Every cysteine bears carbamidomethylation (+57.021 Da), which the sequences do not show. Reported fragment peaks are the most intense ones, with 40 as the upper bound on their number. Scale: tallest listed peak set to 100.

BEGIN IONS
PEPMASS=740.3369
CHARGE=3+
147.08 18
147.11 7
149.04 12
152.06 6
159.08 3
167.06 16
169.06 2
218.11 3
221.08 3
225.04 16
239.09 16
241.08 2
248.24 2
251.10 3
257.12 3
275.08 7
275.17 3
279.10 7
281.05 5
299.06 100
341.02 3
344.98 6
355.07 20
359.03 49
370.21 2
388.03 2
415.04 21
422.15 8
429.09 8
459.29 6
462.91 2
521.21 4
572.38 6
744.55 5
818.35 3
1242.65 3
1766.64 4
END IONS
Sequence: NCFVCTDYDEETLIALQK
Confidence in the match: 0.90
Other contenders: none
Formula: C95H147N23O34S2
Precursor error: -1.5 ppm
Bonds covered: 7 of 17
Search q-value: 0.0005
Observed mass: 2217.989 Da
Stretches of unproven order: N1-C2, C5-L13, A15-L16
Annotated peaks: 147.11 is y1, 275.08 is b2, 275.17 is y2, 422.15 is b3, 459.29 is y4, 521.21 is b4, 572.38 is y5

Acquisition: Sample from Caenorhabditis elegans. The sample was digested using trypsin. Acquisition instrument: Q Exactive. Multiply charged fragments may be listed at their singly charged m/z, since the data were charge-deconvoluted.